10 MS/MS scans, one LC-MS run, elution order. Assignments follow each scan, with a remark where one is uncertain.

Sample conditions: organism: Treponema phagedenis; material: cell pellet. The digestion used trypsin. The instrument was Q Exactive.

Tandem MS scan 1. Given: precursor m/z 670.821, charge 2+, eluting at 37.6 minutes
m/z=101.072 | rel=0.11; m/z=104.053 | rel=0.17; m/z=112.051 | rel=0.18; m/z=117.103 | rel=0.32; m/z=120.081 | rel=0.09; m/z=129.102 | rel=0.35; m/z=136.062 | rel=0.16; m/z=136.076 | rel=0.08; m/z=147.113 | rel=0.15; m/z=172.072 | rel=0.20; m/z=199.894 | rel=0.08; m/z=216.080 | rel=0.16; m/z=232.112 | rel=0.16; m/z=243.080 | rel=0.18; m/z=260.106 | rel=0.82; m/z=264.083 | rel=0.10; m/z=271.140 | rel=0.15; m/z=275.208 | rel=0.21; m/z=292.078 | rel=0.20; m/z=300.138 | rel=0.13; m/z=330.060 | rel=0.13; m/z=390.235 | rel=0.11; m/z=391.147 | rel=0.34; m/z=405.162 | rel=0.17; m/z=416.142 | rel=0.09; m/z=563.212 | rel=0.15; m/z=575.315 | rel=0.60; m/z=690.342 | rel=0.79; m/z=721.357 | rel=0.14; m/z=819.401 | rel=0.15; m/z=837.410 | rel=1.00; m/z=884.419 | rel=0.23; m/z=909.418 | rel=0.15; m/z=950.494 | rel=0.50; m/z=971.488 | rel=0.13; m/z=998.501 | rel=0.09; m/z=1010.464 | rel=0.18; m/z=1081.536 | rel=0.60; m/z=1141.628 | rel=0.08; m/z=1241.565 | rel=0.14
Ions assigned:
m/z 147.113: y(1)
m/z 275.208: y(2)
m/z 390.235: y(3)
m/z 575.315: y(5)
m/z 690.342: y(6)
m/z 837.410: y(7)
m/z 950.494: y(8)
m/z 1081.536: y(9)
m/z 1241.565: y(10)
m/z 260.106: b(2)
m/z 391.147: b(3)
m/z 129.102: y(1)-H2O
m/z 819.401: y(7)-H2O
m/z 232.112: a(2)
m/z 264.083: internal-C[Carbamidomethyl]M-CO
m/z 292.078: internal-C[Carbamidomethyl]M
m/z 405.162: internal-C[Carbamidomethyl]ML
m/z 416.142: internal-N[Deamidated]GQD
m/z 101.072: imm(Q)
m/z 104.053: imm(M)
m/z 120.081: imm(F)
Candidate peptides:
1) VC[Carbamidomethyl]MLFN[Deamidated]GQDKK, 99%

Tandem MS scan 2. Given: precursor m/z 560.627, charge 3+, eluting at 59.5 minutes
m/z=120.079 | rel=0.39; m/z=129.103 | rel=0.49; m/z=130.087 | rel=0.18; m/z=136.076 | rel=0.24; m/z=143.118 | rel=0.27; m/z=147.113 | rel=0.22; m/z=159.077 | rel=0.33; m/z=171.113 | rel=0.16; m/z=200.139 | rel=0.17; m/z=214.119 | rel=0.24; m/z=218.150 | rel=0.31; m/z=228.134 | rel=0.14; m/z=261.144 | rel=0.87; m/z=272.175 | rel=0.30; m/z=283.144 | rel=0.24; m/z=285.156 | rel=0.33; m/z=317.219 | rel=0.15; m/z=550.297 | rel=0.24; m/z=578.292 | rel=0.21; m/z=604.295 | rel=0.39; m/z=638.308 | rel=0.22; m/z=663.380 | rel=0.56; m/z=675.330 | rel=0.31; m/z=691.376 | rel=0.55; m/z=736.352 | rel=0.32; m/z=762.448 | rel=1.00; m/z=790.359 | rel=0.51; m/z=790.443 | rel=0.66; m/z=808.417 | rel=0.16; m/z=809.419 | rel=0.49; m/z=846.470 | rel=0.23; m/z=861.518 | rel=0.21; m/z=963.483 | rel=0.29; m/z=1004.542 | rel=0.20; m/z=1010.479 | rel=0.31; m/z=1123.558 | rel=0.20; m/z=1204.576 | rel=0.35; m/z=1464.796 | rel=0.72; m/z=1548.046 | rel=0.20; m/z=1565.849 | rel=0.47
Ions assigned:
m/z 147.113: y(1)
m/z 218.150: y(2)
m/z 159.077: b(2)
m/z 790.443: b(7)
m/z 129.103: y(1)-H2O
m/z 130.087: y(1)-NH3
m/z 200.139: y(2)-H2O
m/z 762.448: a(7)
m/z 120.079: imm(F)
Candidate peptides:
1) TGKFEVKGIGDEEAAK as its M+1 isotope, 80%
2) none of these, 20%

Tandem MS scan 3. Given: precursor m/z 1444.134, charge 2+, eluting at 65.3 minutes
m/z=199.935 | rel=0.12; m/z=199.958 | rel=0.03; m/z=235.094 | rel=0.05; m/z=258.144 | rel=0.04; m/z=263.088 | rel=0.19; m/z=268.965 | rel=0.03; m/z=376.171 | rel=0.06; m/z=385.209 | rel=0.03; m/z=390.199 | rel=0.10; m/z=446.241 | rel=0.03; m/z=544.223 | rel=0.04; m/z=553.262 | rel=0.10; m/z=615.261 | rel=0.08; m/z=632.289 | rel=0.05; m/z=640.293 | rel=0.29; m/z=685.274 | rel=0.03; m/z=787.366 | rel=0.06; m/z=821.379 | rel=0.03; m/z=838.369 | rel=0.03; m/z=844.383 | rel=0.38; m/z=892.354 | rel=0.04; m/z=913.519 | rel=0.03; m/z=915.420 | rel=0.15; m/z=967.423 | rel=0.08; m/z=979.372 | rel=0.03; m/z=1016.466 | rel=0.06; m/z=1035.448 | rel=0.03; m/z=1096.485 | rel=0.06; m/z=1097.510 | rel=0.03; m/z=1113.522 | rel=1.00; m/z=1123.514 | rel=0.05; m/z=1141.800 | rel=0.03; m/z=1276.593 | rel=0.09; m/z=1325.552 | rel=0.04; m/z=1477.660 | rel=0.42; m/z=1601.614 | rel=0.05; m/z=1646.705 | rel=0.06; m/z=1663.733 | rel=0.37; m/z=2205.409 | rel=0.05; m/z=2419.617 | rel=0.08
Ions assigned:
m/z 390.199: y(3)
m/z 553.262: y(4)
m/z 640.293: y(5)
m/z 787.366: y(6)
m/z 844.383: y(7)
m/z 915.420: y(8)
m/z 1016.466: y(9)
m/z 1113.522: y(10)
m/z 1276.593: y(11)
m/z 1477.660: y(14)
m/z 1663.733: y(15)
m/z 263.088: b(2)
m/z 376.171: b(3)
m/z 632.289: b(6)
m/z 258.144: y(2)-H2O
m/z 1096.485: y(10)-NH3
m/z 1646.705: y(15)-NH3
m/z 544.223: b(5)-NH3
m/z 615.261: b(6)-NH3
m/z 235.094: a(2)
Candidate peptides:
1) MMIANASGC[Carbamidomethyl]SSIWGGSYPTAGFSYNEK as its M+1 isotope, 99%

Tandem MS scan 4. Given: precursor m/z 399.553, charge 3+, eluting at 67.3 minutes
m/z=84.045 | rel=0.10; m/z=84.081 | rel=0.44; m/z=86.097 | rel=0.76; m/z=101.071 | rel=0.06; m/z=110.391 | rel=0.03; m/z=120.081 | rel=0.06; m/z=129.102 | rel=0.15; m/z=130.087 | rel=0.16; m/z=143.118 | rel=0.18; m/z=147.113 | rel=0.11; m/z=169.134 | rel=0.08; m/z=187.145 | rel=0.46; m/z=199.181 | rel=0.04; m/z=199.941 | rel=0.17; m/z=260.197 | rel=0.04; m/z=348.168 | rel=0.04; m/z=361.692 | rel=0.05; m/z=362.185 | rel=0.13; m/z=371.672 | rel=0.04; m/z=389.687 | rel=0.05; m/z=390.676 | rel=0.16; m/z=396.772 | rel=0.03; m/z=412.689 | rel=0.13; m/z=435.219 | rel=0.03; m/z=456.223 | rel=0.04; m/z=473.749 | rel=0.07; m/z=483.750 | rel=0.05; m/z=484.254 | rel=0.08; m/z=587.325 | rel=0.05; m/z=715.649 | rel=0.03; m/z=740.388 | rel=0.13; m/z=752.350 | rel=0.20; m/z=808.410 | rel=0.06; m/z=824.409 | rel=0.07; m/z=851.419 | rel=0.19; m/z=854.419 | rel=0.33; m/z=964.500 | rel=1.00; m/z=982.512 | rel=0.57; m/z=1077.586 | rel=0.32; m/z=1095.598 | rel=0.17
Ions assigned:
m/z 147.113: y(1)
m/z 260.197: y(2)
m/z 187.145: y(3)++
m/z 740.388: y(6)
m/z 435.219: y(7)++
m/z 982.512: y(8)
m/z 1095.598: y(9)
m/z 129.102: y(1)-H2O
m/z 130.087: y(1)-NH3
m/z 361.692: y(6)-H2O++
m/z 362.185: y(6)-NH3++
m/z 851.419: y(7)-H2O
m/z 964.500: y(8)-H2O
m/z 1077.586: y(9)-H2O
m/z 84.045: imm(E-H2O)
m/z 84.081: imm(K-NH3)
m/z 86.097: imm(L/I)
Candidate peptides:
1) TILELSELIK with a calcium ion in place of two protons (+37.947 Da) (unlocalised), 90%

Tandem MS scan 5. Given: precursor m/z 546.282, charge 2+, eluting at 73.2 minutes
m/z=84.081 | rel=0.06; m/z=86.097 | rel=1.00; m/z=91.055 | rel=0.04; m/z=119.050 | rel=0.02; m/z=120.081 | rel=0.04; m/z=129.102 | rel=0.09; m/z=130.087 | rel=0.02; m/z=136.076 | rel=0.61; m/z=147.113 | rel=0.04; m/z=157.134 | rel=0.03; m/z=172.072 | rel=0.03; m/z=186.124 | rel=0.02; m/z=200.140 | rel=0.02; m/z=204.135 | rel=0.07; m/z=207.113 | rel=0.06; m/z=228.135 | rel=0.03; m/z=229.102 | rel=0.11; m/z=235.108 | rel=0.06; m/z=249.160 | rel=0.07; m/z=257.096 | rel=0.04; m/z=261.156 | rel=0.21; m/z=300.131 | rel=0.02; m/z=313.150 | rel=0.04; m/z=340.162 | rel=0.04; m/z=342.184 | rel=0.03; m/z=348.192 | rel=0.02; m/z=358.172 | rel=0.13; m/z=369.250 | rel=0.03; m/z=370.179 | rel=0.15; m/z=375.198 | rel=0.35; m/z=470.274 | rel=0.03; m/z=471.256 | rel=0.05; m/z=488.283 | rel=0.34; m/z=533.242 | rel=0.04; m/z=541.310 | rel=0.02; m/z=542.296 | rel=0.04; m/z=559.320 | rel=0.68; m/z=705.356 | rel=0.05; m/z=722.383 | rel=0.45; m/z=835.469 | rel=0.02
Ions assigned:
m/z 147.113: y(1)
m/z 204.135: y(2)
m/z 261.156: y(3)
m/z 375.198: y(4)
m/z 488.283: y(5)
m/z 559.320: y(6)
m/z 722.383: y(7)
m/z 835.469: y(8)
m/z 257.096: b(2)
m/z 370.179: b(3)
m/z 533.242: b(4)
m/z 129.102: y(1)-H2O
m/z 130.087: y(1)-NH3
m/z 186.124: y(2)-H2O
m/z 358.172: y(4)-NH3
m/z 471.256: y(5)-NH3
m/z 542.296: y(6)-NH3
m/z 705.356: y(7)-NH3
m/z 229.102: a(2)
m/z 342.184: a(3)
m/z 172.072: internal-NG
m/z 200.140: internal-IN-CO
m/z 207.113: internal-YA-CO
m/z 228.135: internal-IN
m/z 235.108: internal-YA
m/z 348.192: internal-LYA
m/z 84.081: imm(K-NH3)
m/z 86.097: imm(L/I)
m/z 136.076: imm(Y)
Candidate peptides:
1) C[Pyro-carbamidomethyl]LLYAINGGK, 75%
2) none of these, 25%

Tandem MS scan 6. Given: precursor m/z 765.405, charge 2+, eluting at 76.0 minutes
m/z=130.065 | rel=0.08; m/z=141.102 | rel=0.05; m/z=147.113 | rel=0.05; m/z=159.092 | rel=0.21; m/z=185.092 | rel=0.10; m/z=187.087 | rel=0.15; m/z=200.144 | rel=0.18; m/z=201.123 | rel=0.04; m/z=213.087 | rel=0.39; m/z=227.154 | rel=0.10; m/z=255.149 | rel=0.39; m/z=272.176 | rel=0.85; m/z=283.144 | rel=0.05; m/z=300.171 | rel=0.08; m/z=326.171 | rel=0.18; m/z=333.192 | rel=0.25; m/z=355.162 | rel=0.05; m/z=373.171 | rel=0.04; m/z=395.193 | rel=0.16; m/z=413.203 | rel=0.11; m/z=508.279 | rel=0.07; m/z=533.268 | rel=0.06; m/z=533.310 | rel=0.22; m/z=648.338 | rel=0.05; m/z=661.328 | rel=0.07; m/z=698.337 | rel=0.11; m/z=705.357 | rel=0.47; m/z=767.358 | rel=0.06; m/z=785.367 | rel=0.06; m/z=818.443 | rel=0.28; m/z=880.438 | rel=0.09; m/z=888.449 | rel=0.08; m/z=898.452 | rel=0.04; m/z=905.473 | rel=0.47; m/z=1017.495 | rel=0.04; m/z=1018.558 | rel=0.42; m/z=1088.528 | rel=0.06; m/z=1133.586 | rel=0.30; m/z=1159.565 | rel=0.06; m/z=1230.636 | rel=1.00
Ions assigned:
m/z 147.113: y(1)
m/z 333.192: y(2)
m/z 533.310: y(4)
m/z 648.338: y(5)
m/z 705.357: y(6)
m/z 818.443: y(7)
m/z 905.473: y(8)
m/z 1018.558: y(9)
m/z 1133.586: y(10)
m/z 1230.636: y(11)
m/z 300.171: b(2)
m/z 888.449: y(8)-NH3
m/z 272.176: a(2)
m/z 185.092: internal-PD-CO
m/z 201.123: internal-LS
m/z 213.087: internal-PD
m/z 326.171: internal-IPD
m/z 373.171: internal-SIGD
m/z 413.203: internal-PDLS
m/z 159.092: imm(W)
Candidate peptides:
1) WIPDLSIGDSIWK, 99%

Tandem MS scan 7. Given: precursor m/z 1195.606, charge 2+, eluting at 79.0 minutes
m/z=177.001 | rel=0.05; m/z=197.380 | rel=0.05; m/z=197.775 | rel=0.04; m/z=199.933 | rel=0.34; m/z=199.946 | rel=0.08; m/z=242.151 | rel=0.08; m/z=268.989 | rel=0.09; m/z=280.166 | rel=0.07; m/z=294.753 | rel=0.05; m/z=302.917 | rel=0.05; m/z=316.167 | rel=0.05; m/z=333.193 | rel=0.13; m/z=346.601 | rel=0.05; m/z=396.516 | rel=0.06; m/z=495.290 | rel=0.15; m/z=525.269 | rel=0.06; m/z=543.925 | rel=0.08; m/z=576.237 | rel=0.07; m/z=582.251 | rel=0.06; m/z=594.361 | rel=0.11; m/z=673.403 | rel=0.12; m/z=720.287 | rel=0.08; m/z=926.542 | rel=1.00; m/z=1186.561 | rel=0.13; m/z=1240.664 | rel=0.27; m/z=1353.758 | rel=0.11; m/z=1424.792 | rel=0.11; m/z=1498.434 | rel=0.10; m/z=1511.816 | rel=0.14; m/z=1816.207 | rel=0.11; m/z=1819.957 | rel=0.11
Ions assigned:
m/z 333.193: y(2)
m/z 673.403: y(5)
m/z 926.542: y(8)
m/z 1240.664: y(11)
m/z 1353.758: y(12)
m/z 1424.792: y(13)
m/z 1511.816: y(14)
m/z 316.167: y(2)-NH3
m/z 242.151: internal-LQ
m/z 495.290: internal-PGVLQ
m/z 594.361: internal-PGVLQV
Candidate peptides:
1) VSSDDNFLSALGEQPGVLQVWK as its M+1 isotope, 85%
2) none of these, 15%

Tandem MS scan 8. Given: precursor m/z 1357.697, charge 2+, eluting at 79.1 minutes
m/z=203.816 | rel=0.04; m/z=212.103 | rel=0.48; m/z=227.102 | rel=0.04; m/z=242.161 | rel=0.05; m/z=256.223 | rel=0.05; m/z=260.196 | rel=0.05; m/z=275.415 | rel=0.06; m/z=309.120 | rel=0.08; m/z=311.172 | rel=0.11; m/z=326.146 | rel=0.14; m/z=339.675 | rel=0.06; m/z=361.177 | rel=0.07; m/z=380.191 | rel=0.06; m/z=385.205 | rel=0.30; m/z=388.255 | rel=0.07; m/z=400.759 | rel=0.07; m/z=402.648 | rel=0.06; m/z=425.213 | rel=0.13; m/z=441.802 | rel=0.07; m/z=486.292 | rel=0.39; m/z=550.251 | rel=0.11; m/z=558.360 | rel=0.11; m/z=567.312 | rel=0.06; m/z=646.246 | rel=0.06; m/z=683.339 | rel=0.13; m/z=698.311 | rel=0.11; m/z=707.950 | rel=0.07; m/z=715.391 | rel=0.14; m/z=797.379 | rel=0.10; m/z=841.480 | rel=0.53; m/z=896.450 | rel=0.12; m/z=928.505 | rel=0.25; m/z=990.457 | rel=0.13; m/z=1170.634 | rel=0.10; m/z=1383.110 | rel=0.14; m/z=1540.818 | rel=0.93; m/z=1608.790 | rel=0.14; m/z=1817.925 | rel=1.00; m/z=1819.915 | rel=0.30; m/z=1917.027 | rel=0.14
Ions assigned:
m/z 260.196: y(2)
m/z 486.292: y(4)
m/z 715.391: y(6)
m/z 1817.925: y(16)
m/z 212.103: b(2)
m/z 326.146: b(3)
m/z 425.213: b(4)
m/z 698.311: b(7)
m/z 797.379: b(8)
m/z 896.450: b(9)
m/z 309.120: b(3)-NH3
m/z 227.102: internal-PE
m/z 311.172: internal-PNV
Candidate peptides:
1) NPNVSEGVVPLSVADMEFLTQPELK as its M+1 isotope, 90%

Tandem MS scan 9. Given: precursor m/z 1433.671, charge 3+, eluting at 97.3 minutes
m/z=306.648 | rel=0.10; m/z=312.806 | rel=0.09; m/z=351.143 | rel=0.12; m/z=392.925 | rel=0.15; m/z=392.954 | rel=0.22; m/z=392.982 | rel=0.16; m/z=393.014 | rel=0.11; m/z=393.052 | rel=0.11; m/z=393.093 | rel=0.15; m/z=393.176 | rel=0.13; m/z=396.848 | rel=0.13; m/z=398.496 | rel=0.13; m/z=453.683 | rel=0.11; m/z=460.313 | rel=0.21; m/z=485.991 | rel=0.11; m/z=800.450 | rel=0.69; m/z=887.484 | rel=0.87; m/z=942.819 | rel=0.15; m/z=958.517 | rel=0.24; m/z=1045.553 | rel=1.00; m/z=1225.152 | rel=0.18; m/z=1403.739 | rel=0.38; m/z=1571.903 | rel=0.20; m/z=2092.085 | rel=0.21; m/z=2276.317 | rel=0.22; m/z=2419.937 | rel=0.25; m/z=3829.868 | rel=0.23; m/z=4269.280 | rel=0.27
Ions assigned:
m/z 460.313: y(4)
m/z 800.450: y(7)
m/z 887.484: y(8)
m/z 958.517: y(9)
m/z 1045.553: y(10)
m/z 1403.739: y(14)
Candidate peptides:
1) YTAIC[Carbamidomethyl]DAEQSEGIYDEVGFNEYGVAISATVSASPNETVLK as its M+1 isotope, 50%
2) YTAIC[Carbamidomethyl]DAEQSEGIYDEVGFN[Deamidated]EYGVAISATVSASPNETVLK, 5%
3) none of these, 45%

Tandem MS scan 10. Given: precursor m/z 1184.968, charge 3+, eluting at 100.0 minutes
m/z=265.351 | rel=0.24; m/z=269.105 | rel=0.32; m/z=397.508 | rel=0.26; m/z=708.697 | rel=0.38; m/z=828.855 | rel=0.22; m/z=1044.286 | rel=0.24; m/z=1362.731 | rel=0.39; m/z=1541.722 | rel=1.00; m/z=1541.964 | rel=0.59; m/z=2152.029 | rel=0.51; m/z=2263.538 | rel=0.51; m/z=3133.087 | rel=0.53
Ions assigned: no ion series assigned
Candidate peptides:
1) LDLKSEFETAEVIQSIAGLIVPPAYELFDTDK as its M+1 isotope, 25%
2) ALNPIMIAPQHGAIYKDEQVNNFLNWISNLK as its M+1 isotope, 10%
3) none of these, 65%